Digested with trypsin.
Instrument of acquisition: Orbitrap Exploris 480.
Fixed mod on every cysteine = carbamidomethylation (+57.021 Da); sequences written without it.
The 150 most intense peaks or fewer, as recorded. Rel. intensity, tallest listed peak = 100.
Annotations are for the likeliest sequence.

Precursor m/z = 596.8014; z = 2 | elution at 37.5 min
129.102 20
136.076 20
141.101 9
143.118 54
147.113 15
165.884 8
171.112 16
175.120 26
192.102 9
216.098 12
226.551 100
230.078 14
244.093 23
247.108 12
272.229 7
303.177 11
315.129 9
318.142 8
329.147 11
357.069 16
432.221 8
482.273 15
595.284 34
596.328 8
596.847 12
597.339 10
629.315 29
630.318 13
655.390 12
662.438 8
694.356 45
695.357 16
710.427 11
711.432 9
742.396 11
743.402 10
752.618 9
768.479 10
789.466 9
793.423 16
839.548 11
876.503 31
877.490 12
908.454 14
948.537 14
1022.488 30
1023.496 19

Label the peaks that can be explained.
175.120 = y1 +R, 303.177 = y2 +Q, 432.221 = y3 +E, 694.356 = y5 +VY, 793.423 = y6 +V, 908.454 = y7 +D, 1022.488 = y8 +N, 171.112 = b2 +GI, 143.118 = a2, 329.147 = int NDV, 136.076 = imm Y, 695.357 = y5 M+1, 1023.496 = y8 M+1

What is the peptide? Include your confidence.
GINDVVYEQR
Conf.: 0.99
Other contenders: nothing close

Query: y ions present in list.
y1, y2, y3, y5, y6, y7 and y8.

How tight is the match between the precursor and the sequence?
From the calculated m/z, 596.8015, an error of -0.1 ppm follows.